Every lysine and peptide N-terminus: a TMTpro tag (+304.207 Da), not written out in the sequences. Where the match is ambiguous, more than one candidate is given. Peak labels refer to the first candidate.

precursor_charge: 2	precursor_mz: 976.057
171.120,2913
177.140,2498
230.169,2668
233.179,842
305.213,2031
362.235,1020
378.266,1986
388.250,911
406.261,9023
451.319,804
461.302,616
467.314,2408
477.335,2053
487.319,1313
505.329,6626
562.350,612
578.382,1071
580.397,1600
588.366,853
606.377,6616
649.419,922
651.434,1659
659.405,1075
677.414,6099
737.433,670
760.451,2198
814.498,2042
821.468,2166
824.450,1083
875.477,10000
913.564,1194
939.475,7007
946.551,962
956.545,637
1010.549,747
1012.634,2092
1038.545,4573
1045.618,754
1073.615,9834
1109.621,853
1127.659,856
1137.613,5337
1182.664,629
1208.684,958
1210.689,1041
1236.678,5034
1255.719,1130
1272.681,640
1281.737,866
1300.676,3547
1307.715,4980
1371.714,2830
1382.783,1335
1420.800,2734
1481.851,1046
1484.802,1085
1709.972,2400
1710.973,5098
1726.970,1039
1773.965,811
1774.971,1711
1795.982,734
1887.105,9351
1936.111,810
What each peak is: {"b1": 406.261, "b2": 505.329, "b3": 606.377, "b4": 677.414, "a2": 477.335, "whole tag": 305.213, "a1": 378.266, "b2-18": 487.319, "b4-18": 659.405, "a3": 578.382, "a4": 649.419, "b3-18": 588.366, "y1": 451.319}
First choice: TVTAM[+31.9898]DVVYALK [speculative]

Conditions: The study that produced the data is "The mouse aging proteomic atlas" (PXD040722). The sample was taken from Mus musculus. Conditions of this sample: strain: C57BL/6J; genotype: wild type; mixed in run: ages 6, 15, 24 and 30 months. Enzyme: trypsin. The instrument was Orbitrap Fusion Lumos.